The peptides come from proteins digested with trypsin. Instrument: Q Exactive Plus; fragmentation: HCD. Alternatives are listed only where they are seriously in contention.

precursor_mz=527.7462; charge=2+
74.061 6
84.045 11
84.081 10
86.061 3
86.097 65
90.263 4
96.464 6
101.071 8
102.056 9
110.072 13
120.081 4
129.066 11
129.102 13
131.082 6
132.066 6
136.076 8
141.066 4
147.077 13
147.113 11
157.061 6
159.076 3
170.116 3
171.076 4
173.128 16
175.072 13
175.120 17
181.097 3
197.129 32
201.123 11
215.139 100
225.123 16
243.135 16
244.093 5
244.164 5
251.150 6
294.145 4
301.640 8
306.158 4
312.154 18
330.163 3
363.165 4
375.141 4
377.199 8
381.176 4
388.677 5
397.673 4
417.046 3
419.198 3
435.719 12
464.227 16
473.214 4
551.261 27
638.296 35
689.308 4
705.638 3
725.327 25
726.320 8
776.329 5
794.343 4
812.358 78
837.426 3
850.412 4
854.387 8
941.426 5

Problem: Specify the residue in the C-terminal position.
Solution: Arginine, written R.

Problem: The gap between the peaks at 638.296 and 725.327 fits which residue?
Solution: Subtraction gives 87.031, which matches the residue mass of serine (S) (87.032).

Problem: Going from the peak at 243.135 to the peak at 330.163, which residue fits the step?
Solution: Gap: 87.028 | Match: serine (S) | Residue mass: 87.032

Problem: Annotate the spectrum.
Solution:
a2+: 215.139
y8+: 812.358
immonium L/I: 86.097
y6+: 638.296
y5+: 551.261
y7+: 725.327
b3-H2O+: 312.154
y1+: 175.120
b2+: 243.135
y4+: 464.227
IS-CO internal: 173.128
b2-H2O+: 225.123
SS internal: 175.072
SS-CO internal: 147.077
IS internal: 201.123
immonium E-H2O: 84.045
a1+: 102.056
y3+: 377.199
SS-H2O internal: 157.061
SA-CO internal: 131.082
y7++: 363.165
SA-H2O internal: 141.066
y2+: 306.158
y8-H2O+: 794.343
y8-H2O++: 397.673
SA internal: 159.076
b3+: 330.163

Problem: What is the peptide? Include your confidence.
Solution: EISSSSSAMR
How sure: 99%

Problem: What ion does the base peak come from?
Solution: m/z 215.139: a2+, the first 2 residues (EI), charge 1+, minus CO.